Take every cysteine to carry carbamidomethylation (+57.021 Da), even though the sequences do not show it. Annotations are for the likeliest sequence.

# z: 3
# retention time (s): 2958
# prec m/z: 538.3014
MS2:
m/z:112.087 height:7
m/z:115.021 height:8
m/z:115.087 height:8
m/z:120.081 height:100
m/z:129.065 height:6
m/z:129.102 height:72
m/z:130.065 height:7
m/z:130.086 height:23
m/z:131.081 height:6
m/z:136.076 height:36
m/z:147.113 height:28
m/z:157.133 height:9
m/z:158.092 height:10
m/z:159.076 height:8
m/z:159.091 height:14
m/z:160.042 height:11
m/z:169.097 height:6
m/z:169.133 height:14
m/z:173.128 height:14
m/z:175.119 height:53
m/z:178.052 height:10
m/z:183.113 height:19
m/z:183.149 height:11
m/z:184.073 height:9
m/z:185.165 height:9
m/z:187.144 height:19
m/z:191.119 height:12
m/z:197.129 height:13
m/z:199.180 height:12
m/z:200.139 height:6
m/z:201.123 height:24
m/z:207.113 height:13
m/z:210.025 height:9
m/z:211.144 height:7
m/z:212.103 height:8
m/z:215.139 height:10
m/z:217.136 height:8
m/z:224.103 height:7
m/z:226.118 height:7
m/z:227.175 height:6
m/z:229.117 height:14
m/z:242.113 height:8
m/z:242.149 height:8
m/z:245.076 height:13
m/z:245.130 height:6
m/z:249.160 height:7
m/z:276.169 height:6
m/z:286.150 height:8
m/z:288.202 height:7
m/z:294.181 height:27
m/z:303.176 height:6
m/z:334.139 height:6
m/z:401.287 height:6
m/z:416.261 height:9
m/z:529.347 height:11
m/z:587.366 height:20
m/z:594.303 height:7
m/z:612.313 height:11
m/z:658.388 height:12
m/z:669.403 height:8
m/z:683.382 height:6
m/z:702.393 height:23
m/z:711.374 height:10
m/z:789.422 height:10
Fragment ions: 112.087 -> imm R-NH3; 158.092 -> y1-NH3; 175.119 -> y1; 286.150 -> b2; 303.176 -> y2; 416.261 -> y3; 529.347 -> y4; 594.303 -> b5-H2O; 612.313 -> b5; 658.388 -> y5; 683.382 -> a6; 711.374 -> b6; 789.422 -> y6
Best candidate: ERPQTVIMELIQR
Reliability: near certain
PTMs: none; Molecular formula: C69H121N21O21S; Monoisotopic mass: 1611.8767 Da; Mass error: +3.5 ppm; Explained intensity: 18%; Cleavages seen: 9 of 12; Order not shown by the fragments: E1-R2, P3-T5

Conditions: Species of origin: Xenopus laevis. The sample: material: oocyte lysate, cross-linked, size-exclusion void-volume fractions; time: stage II oocyte. Protease: trypsin. Instrument | Q Exactive.